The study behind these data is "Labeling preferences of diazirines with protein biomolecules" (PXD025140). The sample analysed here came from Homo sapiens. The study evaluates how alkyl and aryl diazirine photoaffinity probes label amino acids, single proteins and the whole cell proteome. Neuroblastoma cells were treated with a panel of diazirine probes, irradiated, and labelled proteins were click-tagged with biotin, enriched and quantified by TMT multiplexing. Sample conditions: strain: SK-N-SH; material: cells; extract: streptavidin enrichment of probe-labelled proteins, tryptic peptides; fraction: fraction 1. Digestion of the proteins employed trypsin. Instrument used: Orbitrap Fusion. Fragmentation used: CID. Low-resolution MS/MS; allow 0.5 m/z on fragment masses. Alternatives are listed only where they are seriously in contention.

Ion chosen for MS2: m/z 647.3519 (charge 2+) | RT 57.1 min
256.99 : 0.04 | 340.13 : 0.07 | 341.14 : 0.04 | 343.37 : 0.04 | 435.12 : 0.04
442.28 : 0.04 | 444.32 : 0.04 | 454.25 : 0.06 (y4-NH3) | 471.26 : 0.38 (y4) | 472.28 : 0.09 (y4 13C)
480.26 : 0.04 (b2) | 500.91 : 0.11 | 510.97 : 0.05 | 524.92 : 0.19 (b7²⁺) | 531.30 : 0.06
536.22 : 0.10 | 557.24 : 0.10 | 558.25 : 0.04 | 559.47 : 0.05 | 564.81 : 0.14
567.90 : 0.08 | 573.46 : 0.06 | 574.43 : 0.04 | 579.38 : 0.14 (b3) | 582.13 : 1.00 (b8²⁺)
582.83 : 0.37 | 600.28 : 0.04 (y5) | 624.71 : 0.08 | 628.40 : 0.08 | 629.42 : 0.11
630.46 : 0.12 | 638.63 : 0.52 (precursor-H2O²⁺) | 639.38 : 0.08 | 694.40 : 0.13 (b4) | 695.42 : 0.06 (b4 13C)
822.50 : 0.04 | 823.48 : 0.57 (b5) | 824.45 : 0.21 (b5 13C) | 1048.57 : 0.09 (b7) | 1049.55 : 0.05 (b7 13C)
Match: (+229.16)-HLVDEPQNL, 0.99
Modifications: a TMT 6/10/11-plex tag on the N-terminus
Chemical formula: C54[13C]4H93N14[15N]O18
Theoretical neutral mass: 1292.6928 Da
Mass error: -2.7 ppm
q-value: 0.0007
Taxon: Bos taurus
Cleavage: one end was not made by the enzyme